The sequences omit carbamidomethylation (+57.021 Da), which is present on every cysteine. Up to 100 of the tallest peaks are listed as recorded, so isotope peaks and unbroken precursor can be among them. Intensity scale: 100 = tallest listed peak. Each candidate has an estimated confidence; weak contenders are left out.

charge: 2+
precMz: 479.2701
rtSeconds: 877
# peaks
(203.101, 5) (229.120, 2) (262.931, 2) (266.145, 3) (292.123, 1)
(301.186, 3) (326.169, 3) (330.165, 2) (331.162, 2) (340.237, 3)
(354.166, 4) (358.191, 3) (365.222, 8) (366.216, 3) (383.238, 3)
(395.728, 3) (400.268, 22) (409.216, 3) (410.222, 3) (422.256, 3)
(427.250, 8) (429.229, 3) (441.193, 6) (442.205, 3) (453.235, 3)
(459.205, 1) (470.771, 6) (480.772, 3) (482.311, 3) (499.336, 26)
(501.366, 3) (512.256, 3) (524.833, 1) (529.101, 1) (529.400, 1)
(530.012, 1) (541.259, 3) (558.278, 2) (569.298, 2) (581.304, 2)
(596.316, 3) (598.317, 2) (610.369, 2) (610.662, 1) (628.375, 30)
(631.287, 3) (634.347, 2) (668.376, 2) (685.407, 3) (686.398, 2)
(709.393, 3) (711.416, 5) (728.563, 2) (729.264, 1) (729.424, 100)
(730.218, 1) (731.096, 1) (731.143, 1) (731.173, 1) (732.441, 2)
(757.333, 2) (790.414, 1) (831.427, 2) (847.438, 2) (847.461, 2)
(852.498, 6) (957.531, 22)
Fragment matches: 400.27: y3; 499.34: y4; 628.38: y5; 729.42: y6; 365.22: y6++; 229.12: b2; 330.17: b3; 459.21: b4; 558.28: b5; 383.24: y3-NH3; 482.31: y4-NH3; 610.37: y5-H2O; 711.42: y6-H2O; 441.19: b4-H2O; 326.17: EVP internal
Peptide call: DITEVPKR (prob. 95%)
Modifications: none
Molecular formula: C41H72N12O14
Precursor mass error: -3.6 ppm
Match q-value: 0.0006
From protein: Starch-binding associating with outer membrane (SAMN05444388_103394, A0A1M5LA70)
Location: 445-452
Protein's organism: Flavobacterium johnsoniae
Peptide ends: one end was not made by the enzyme

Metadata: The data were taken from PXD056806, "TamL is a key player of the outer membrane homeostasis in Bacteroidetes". Source species: Flavobacterium johnsoniae. Recorded for this sample: medium: CYE medium. Enzyme used for proteolysis: trypsin. Which instrument? timsTOF Pro.